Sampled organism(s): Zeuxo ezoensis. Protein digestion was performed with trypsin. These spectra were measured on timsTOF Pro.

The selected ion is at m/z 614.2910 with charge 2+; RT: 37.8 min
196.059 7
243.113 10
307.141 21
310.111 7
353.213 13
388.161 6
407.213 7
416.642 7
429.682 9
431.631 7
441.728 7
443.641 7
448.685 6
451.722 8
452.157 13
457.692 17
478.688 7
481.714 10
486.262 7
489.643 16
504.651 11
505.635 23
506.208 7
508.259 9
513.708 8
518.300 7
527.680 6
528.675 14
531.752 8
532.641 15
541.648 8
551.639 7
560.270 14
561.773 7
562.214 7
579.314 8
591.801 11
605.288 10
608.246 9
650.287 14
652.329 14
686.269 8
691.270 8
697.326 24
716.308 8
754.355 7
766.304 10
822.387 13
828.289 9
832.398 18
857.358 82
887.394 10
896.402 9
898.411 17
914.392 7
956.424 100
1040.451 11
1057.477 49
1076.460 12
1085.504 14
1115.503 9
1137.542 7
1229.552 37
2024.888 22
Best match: (+57.02)-ITVC(+57.02)QYVC(+57.02)K - moderate, 80%
Annotation:
* 307.141 = y2
* 697.326 = y5
* 857.358 = y6
* 956.424 = y7
* 1057.477 = y8
* 822.387 = b6
* 1040.451 = y8-NH3
* 353.213 = b3-H2O
* 605.288 = prec-H2O++
* 388.161 = VC(+57.02)Q internal
* 452.157 = C(+57.02)QY internal